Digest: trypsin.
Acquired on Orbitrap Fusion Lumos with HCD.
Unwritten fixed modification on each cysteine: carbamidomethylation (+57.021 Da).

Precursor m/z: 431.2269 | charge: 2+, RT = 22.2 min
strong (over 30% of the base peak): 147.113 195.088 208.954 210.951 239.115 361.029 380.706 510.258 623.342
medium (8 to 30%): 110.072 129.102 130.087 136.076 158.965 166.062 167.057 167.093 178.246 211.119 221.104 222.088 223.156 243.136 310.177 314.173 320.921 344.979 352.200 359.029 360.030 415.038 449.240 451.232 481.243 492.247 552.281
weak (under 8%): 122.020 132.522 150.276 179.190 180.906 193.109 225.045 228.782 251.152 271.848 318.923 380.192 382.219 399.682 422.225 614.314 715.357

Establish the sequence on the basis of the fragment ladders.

With m/z 431.2269 and charge 2+, the precursor has a neutral mass of 860.439 Da.

Series: y; read from: C-terminus; start: water plus a proton (19.018):
y1 147.113: +128.095 = K
y2 310.177: +163.064 = Y
y4 510.258: +200.081 = tentatively A + E, order unknown
y5 623.342: +113.084 = L/I
From the end of the y ladder to the whole peptide (MH+): 238.10 = tentatively H + T, order unknown

b ladder from the N-terminus, baseline proton = 1.007:
b2 239.115: +238.108 = tentatively H + T, order unknown
b3 352.200: +113.085 = L/I
b4 481.243: +129.043 = E
b5 552.281: +71.038 = A
What is left from the last b ion to MH+ less water: 291.15 = tentatively K + Y, order unknown

Sequence with mass gaps: [238.108]LEAYK. I and L are not distinguished.

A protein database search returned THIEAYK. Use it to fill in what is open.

238.108 = TH (calculated 238.107)
Whole peptide: calculated 860.439 Da, measured 860.439.

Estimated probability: 99%
Peak assignments: 147.113 (y1), 310.177 (y2), 510.258 (y4), 623.342 (y5), 380.706 (y6 2+), 239.115 (b2), 352.200 (b3), 481.243 (b4), 552.281 (b5), 129.102 (y1-H2O), 130.087 (y1-NH3), 492.247 (y4-H2O), 221.104 (b2-H2O), 211.119 (a2), 422.225 (precursor-H2O 2+), 223.156 (internal HI-CO), 243.136 (internal IE), 251.152 (internal HI), 314.173 (internal IEA), 380.192 (internal HIE), 451.232 (internal HIEA), 110.072 (imm. H), 136.076 (imm. Y)